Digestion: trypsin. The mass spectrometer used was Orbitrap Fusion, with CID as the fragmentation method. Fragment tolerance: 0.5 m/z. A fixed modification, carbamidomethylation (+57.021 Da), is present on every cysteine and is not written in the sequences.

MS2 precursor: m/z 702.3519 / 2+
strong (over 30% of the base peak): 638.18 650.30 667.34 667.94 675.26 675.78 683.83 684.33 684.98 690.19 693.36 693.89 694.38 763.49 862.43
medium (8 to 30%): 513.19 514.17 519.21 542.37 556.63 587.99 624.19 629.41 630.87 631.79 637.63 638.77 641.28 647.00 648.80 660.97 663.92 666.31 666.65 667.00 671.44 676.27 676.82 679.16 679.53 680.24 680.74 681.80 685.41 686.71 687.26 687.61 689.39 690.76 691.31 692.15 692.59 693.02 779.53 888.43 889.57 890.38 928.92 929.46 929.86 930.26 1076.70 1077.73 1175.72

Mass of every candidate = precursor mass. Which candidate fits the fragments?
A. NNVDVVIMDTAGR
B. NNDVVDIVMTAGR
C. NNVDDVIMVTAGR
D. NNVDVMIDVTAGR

Answer: A

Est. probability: 99%
Ion assignments: y5 at 519.21, b5 at 542.37, b6 at 641.28, y6 at 650.30, prec-H2O^2 at 693.36, y7 at 763.49, y8 at 862.43, y10 at 1076.70, y10 iso1 at 1077.73, y11 at 1175.72